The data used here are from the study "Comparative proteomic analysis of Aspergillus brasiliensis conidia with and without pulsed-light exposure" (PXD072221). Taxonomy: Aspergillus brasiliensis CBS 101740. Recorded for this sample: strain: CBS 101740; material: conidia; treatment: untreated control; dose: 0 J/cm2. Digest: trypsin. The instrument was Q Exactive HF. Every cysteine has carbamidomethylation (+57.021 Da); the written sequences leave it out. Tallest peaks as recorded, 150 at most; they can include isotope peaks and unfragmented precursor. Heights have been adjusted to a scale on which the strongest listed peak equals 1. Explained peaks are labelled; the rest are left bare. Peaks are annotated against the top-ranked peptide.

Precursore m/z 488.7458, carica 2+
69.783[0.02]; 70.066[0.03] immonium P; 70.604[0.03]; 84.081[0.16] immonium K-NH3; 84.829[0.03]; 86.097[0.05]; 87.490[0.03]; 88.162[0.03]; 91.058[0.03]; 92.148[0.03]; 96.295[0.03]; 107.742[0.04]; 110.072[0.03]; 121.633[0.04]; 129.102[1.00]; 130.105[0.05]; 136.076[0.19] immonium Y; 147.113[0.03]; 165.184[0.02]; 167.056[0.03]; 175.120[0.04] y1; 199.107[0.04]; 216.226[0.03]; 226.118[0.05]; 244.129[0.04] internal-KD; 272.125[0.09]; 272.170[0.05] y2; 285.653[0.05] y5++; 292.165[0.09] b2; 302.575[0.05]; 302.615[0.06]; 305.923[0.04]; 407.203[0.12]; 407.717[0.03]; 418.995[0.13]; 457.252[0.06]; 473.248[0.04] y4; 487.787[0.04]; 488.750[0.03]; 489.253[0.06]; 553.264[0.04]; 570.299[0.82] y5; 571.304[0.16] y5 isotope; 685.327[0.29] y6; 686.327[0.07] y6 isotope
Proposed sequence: YKDPNSPR (confident)
Mods: none | Formula: C42H65N13O14 | Theoretical neutral mass: 975.4774 Da | Intensity explained: 46% | Cleavages seen: 5 of 7 | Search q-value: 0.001 | Source protein: Sphingolipid long chain base-responsive protein PIL1 (ASPBRDRAFT_673367, A0A1L9UMG1) | Protein positions: 159-166 | Organism: Aspergillus brasiliensis | Order taken from the database: Y1-K2, N5-S6